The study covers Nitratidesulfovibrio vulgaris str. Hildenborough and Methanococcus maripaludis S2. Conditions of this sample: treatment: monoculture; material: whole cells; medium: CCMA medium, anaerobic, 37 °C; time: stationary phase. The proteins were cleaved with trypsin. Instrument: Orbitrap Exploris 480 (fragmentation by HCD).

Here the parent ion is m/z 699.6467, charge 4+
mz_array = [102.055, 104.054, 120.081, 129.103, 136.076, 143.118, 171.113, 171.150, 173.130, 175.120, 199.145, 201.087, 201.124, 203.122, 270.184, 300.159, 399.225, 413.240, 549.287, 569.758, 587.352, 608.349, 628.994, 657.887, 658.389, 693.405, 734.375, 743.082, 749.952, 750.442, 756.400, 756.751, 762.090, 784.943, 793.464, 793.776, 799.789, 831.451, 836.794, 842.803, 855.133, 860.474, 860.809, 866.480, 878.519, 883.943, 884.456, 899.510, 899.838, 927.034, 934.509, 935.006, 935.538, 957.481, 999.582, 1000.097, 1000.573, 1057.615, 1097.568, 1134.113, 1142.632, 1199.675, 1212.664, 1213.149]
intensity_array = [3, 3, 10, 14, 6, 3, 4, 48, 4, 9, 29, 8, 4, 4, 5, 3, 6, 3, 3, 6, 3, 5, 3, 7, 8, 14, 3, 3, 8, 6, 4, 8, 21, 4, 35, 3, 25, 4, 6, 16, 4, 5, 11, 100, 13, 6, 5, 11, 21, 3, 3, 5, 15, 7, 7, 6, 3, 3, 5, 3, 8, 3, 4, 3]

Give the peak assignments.
y1 +R 175.120
y9²⁺ 608.349
y10²⁺ +V 657.887
y11²⁺ +A 693.405
y12²⁺ +L 749.952
y13²⁺ +S 793.464
y15²⁺ +GI 878.519
y16²⁺ +N 935.538
y17²⁺ +K 999.582
y19³⁺ +ND 743.082
y20²⁺ +G 1142.632
y20³⁺ 762.090
y21³⁺ +L 799.789
y22³⁺ +E 842.803
y23³⁺ +A 866.480
y24³⁺ +V 899.510
b2 +VV 199.145
b3 +A 270.184
b4 +E 399.225
b11 1097.568
b11²⁺ 549.287
b18²⁺ 934.509
y13-NH3²⁺ 784.943
y16-NH3²⁺ 927.034
y20-NH3²⁺ 1134.113
a2 171.150
VA-CO internal 143.118
VA internal 171.113
IS-CO internal 173.130
AE internal 201.087
IS internal 201.124
VAE internal 300.159
VAEL internal 413.240
imm. E 102.055
y10²⁺ 13C 658.389
y24³⁺ 13C 899.838
b18²⁺ 13C 935.006

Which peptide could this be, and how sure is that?
1. VVAELGNDKNGISLAVTWIRNELKR	confident, 99%

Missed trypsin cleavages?
The sequence shows 3: after K9, R20 and K24.